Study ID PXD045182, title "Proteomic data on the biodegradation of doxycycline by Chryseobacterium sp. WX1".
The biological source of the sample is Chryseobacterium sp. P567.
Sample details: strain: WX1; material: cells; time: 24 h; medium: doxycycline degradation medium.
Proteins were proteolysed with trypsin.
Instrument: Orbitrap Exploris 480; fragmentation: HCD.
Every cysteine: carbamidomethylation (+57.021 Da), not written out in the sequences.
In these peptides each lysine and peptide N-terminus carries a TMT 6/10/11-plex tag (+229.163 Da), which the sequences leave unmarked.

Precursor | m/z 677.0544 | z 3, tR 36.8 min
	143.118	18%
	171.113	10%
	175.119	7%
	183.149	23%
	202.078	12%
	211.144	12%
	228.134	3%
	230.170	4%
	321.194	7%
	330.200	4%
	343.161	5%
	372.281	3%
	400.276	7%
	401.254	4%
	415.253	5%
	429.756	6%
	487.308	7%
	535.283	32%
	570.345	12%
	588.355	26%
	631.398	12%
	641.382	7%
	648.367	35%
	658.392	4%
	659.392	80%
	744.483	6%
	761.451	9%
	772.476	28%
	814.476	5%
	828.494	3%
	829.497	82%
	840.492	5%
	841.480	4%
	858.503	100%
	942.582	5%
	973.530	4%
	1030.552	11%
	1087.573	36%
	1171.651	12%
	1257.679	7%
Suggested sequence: GISTAIGIGGDPIIGTTTR
Certainty: 0.99
Modified residues: only the fixed ones
Theoretical neutral mass: 2028.1418 Da
Matched intensity: 93%
Backbone bonds with an ion: 14 of 18
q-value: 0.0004
Neutral mass: 2028.141 Da
Specificity: one end was not made by the enzyme
Peak assignments: 175.12: y1, 535.28: y5, 648.37: y6, 761.45: y7, 858.50: y8, 429.76: y8++, 973.53: y9, 1030.55: y10, 1087.57: y11, 1257.68: y13, 400.28: b2, 487.31: b3, 588.36: b4, 659.39: b5, 772.48: b6, 829.50: b7, 942.58: b8, 1171.65: b11, 840.49: y8-H2O, 841.48: y8-NH3, 570.35: b4-H2O, 641.38: b5-H2O, 372.28: a2, 631.40: a5, 744.48: a6, 143.12: int. IG-CO, 171.11: int. IG, 183.15: int. PI-CO, 211.14: int. PI, 228.13: int. GIG, 343.16: int. IGGD, 230.17: tag ion